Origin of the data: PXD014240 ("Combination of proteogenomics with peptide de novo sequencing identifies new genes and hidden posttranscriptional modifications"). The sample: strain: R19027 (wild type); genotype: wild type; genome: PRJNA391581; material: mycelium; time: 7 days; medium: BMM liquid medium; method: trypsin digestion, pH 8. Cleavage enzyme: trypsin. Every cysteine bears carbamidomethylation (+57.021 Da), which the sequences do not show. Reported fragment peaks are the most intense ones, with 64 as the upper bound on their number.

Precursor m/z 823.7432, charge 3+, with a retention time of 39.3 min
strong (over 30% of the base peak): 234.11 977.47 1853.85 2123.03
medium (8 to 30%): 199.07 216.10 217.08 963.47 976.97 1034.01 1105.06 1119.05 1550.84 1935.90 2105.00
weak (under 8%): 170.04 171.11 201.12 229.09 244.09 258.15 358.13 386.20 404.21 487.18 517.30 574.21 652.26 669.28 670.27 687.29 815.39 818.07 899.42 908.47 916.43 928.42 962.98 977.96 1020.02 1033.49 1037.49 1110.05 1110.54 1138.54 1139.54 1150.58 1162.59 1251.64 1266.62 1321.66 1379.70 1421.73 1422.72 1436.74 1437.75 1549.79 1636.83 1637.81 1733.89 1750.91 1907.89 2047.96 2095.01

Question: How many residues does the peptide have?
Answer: It contains 25 residues.

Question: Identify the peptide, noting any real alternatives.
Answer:
* GGNEESLKTGNAGPRPACGVIGISQ	99%

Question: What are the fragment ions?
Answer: 171.11 IG internal | 201.12 SL internal | 216.10 y2-H2O | 217.08 y2-NH3 | 229.09 b3 | 234.11 y2 | 244.09 NE internal | 258.15 GIS internal | 358.13 b4 | 386.20 y4-H2O | 404.21 y4 | 487.18 b5 | 517.30 y5 | 574.21 b6 | 669.28 b7-H2O | 670.27 b7-NH3 | 687.29 b7 | 815.39 b8 | 818.07 p-NH3+++ | 899.42 b9-NH3 | 916.43 b9 | 976.97 b20++ | 1110.05 b23-NH3++ | 1637.81 y17-NH3 | 1853.85 b19 | 1935.90 b20-NH3 | 2105.00 b22-H2O | 2123.03 b22

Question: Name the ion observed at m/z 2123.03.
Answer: m/z: 2123.03 | Ion: b22 | Description: the first 22 residues (GGNEESLKTGNAGPRPACGVIG), charge 1+

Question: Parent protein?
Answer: Superoxide dismutase [Cu-Zn] (SMACR_05035, A0A8S9A5J0), residues 130 to 154.

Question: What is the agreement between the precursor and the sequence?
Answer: Using the theoretical m/z of 823.7432, one obtains an error of 0.0 ppm.